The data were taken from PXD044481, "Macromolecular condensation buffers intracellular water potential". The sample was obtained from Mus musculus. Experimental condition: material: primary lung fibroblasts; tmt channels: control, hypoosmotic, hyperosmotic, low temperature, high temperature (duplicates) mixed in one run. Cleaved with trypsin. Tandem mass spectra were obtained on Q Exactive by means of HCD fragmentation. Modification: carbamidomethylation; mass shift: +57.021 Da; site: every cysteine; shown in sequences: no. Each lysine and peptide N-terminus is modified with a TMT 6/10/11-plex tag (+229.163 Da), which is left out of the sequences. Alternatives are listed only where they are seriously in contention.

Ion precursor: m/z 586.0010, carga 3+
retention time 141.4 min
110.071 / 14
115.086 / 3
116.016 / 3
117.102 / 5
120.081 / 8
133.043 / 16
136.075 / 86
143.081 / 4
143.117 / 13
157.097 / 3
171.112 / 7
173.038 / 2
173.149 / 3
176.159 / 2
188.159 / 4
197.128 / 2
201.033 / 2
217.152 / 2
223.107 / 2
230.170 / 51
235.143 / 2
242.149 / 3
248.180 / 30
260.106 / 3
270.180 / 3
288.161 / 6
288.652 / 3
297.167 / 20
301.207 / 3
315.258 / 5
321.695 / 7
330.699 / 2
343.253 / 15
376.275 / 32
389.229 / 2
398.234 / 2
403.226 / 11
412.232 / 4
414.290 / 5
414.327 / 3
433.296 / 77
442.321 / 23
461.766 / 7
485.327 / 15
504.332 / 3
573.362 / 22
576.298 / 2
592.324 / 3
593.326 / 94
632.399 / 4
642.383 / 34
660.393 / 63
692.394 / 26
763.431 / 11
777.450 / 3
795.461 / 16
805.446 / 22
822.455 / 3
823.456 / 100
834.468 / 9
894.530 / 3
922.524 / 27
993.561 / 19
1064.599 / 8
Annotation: 823.46 [b5], 593.33 [y3], 136.08 [Imm-Y], 433.30 [y2], 660.39 [b4], 230.17 [cleaved tag], 642.38 [b4-H2O], 376.28 [y1], 922.52 [b6], 692.39 [y4], 442.32 [b2], 573.36 [b3], 805.45 [b5-H2O], 297.17 [y3++], 993.56 [b7], 133.04 [Imm-C(cam)], 795.46 [a5], 343.25 [b1], 143.12 [int VA-CO], 763.43 [y5], 834.47 [y6], 1064.60 [b8], 171.11 [int VA], 315.26 [a1], 632.40 [a4], 143.08 [int AA], 242.15 [int VAA], 414.33 [a2], 115.09 [int AA-CO], 894.53 [a6], 592.32 [y9++], 288.65 [y3-NH3++], 260.11 [int VC], 217.15 [y2++], 576.30 [y3-NH3]
Peptide call: LVMSYVAAVCGK (99%)
PTMs: only the fixed ones
Precursor mass error: -1.0 ppm
Intensity explained: 84%
Order not fixed by the main ion series: none